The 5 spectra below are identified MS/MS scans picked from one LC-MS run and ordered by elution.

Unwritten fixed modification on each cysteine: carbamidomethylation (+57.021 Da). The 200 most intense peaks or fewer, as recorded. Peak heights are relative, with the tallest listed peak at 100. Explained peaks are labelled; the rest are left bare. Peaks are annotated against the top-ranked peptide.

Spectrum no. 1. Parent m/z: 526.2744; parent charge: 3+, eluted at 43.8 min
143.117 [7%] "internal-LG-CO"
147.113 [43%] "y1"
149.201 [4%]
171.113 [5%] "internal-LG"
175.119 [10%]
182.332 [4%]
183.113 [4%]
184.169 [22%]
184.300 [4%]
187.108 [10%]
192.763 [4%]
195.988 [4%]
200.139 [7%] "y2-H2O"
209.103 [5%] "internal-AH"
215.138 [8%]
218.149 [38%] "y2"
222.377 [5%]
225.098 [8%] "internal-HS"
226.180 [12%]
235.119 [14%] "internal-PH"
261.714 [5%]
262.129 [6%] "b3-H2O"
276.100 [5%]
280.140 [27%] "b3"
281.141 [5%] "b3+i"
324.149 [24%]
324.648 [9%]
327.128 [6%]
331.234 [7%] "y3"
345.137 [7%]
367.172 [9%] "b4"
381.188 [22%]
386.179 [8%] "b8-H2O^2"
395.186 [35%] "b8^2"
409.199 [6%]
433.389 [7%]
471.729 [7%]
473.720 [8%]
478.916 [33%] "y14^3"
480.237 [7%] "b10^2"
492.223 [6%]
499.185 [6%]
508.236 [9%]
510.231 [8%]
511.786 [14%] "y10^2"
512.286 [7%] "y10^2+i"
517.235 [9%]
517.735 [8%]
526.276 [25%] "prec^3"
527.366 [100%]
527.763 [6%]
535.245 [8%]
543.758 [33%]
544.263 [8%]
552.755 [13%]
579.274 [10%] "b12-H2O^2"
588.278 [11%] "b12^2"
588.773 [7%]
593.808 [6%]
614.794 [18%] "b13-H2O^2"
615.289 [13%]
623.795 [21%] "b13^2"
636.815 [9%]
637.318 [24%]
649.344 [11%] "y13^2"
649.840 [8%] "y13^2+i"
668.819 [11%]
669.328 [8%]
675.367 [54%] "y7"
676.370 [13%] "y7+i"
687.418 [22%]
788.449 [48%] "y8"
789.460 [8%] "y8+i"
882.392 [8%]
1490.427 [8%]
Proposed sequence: AAHSSTPHLGESAIAK, probability 99%

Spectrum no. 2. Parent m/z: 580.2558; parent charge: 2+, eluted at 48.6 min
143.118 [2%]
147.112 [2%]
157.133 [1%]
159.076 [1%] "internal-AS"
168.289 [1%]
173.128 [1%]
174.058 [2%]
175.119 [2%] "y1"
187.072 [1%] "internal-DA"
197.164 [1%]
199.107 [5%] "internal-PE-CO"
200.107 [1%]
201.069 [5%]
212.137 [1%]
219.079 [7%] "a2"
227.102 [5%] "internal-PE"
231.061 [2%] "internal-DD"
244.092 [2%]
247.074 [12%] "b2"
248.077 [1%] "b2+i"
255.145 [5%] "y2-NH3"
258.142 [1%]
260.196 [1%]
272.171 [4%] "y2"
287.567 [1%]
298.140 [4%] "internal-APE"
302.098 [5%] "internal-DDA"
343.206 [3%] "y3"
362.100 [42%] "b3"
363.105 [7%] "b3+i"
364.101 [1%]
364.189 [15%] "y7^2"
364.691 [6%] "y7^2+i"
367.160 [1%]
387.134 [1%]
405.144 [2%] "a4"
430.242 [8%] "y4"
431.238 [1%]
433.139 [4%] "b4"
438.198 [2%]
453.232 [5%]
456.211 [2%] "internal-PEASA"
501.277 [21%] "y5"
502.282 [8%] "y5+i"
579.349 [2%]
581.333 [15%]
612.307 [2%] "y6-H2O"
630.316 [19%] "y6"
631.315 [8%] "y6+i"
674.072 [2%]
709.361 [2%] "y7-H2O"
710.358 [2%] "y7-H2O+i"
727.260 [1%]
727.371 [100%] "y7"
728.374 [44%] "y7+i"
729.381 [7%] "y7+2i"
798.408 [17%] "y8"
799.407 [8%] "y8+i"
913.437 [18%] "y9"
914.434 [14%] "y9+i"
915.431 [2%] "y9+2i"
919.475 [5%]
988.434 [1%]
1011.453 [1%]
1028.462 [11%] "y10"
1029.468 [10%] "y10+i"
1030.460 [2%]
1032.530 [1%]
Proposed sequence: MDDAPEASAPR, probability 99%

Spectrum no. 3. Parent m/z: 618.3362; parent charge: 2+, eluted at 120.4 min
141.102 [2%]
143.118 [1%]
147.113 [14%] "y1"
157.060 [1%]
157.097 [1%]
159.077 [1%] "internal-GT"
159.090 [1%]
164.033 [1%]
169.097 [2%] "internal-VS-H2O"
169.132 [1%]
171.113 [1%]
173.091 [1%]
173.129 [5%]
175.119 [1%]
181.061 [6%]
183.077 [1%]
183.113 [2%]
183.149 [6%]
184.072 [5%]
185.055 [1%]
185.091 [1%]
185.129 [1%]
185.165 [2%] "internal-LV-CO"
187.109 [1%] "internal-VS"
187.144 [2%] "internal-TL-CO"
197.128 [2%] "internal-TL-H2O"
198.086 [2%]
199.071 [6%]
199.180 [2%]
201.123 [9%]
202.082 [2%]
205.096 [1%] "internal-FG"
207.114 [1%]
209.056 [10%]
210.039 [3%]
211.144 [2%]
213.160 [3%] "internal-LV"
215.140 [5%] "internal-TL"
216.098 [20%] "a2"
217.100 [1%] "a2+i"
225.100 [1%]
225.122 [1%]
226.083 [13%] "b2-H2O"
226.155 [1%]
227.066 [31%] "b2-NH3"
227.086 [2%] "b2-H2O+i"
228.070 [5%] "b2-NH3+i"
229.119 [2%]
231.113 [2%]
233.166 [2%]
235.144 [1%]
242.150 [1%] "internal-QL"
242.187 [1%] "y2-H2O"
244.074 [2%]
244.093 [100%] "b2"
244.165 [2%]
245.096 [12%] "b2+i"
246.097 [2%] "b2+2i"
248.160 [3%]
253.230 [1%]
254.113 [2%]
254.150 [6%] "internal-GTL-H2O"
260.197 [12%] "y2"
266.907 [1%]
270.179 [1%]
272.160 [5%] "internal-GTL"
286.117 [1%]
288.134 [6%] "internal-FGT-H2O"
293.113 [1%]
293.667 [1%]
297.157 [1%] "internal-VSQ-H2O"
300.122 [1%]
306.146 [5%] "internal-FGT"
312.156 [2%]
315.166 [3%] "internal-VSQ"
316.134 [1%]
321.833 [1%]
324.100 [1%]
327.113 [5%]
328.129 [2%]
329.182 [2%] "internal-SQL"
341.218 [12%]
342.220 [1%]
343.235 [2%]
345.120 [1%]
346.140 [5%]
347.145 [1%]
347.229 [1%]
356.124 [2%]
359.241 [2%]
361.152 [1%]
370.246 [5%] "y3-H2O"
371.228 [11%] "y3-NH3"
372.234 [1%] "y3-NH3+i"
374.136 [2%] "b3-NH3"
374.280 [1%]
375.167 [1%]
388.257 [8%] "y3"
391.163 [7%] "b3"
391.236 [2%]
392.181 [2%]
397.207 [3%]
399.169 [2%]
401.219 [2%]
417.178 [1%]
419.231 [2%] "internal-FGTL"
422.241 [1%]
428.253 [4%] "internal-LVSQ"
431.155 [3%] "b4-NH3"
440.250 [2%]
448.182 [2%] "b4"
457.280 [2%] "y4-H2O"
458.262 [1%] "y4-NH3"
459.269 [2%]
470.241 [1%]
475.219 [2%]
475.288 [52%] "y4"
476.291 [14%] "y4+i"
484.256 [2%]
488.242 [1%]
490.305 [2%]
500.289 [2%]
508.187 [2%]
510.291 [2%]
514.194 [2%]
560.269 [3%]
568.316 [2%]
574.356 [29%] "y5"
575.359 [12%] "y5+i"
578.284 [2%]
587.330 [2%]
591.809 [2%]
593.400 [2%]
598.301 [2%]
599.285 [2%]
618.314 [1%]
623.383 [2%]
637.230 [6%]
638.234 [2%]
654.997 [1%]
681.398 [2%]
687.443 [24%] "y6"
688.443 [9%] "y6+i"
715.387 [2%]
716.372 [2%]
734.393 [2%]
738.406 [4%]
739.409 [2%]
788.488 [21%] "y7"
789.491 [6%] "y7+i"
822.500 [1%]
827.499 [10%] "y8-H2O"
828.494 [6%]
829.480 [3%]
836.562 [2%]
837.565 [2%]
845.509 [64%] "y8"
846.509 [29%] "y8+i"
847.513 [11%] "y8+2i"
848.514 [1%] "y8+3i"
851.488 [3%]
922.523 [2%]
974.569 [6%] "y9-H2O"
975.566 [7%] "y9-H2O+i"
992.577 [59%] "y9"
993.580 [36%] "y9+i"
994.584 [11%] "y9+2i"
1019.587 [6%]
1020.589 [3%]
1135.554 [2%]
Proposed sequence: DQFGTLVSQLK, probability 99%

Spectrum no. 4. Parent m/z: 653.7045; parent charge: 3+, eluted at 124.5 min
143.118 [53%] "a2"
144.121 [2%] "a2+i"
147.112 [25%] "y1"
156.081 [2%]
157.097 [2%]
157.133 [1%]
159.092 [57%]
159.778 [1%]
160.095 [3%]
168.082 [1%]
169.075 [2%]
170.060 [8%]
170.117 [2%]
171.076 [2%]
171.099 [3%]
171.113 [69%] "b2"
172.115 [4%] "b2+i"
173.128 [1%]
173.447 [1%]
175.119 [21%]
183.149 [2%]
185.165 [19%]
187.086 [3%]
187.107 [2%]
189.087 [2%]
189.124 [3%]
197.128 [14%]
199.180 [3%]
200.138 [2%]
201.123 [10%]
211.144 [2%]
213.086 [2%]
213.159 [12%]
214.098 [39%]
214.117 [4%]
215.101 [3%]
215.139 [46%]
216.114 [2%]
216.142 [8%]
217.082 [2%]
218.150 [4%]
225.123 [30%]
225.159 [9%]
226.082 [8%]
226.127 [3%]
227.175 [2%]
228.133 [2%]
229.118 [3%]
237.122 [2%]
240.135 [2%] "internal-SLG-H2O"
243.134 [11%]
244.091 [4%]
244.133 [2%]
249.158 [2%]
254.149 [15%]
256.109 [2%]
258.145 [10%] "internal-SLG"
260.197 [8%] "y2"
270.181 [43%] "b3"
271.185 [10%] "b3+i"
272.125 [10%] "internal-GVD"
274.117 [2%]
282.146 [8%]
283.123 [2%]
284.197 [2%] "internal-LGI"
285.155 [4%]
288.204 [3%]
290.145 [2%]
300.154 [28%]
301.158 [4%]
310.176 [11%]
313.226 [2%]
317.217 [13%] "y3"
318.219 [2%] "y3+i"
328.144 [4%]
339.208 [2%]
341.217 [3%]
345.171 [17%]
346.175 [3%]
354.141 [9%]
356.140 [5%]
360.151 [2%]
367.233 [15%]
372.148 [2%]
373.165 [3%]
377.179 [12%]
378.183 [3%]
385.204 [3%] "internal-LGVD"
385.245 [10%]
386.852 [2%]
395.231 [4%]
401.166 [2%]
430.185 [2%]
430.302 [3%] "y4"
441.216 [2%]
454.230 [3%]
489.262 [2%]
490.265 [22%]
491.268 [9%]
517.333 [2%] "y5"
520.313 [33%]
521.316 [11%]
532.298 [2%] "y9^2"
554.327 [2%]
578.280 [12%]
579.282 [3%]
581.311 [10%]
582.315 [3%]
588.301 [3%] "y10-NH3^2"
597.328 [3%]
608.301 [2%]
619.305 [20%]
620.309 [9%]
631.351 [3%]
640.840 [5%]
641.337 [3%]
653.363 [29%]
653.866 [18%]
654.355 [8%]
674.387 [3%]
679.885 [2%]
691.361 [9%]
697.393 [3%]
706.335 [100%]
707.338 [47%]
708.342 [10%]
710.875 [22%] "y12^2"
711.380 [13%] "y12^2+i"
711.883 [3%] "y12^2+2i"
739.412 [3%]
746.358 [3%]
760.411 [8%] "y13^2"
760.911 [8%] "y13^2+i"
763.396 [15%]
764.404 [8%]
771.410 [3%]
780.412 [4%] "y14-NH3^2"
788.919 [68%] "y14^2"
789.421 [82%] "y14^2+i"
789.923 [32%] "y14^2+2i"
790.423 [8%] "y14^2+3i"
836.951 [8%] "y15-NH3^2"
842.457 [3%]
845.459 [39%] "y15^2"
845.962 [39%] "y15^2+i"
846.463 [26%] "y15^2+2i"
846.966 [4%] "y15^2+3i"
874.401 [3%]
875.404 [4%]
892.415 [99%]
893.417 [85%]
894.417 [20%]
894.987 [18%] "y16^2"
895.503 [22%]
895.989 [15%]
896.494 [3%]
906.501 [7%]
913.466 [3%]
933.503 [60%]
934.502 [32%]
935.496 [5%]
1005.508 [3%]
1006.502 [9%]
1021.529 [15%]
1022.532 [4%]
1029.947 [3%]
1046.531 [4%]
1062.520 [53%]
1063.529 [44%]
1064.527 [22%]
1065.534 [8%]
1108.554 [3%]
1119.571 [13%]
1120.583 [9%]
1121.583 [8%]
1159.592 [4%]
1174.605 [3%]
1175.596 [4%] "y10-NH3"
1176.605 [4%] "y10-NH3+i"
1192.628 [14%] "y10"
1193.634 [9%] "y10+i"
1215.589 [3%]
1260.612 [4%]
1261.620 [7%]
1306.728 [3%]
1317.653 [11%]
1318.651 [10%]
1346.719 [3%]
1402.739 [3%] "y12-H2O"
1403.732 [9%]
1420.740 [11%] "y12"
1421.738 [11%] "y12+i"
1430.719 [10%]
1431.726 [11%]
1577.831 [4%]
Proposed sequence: AVVLGVDIENERFSLGIK, probability 99%
Probably mixed in: ELGLWSELSDR/2 at m/z 652.83, with 175.119 y1, 243.134 b2, 290.145 y2, 300.154 b3, 377.179 y3, 619.305 y5, 706.335 y6, 892.415 y7, 1062.520 y9

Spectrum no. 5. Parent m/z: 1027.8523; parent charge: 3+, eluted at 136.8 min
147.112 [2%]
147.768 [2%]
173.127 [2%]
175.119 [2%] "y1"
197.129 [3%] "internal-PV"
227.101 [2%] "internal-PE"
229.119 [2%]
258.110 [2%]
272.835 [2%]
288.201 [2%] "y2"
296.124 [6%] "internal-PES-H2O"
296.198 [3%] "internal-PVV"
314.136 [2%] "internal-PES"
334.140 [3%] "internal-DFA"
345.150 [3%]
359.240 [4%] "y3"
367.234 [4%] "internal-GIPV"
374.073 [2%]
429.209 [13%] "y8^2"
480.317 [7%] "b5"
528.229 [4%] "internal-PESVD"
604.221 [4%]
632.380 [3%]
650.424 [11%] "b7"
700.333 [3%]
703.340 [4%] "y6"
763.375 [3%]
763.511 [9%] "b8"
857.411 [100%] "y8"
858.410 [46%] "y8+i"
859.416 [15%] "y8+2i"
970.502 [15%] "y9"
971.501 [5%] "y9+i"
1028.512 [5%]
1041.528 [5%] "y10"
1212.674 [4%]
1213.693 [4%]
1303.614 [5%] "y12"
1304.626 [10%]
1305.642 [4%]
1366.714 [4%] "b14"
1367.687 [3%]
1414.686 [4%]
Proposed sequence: LGIPVVAIADTNSDPESVDFAIPGNDDAIR, probability 90%

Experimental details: Experimental condition: organism: Bdellovibrio bacteriovorus; material: cells; extract: whole cell extract; method: Q Exactive, HCD, 120 min gradient. Digestion: trypsin. Precursors were fragmented using HCD.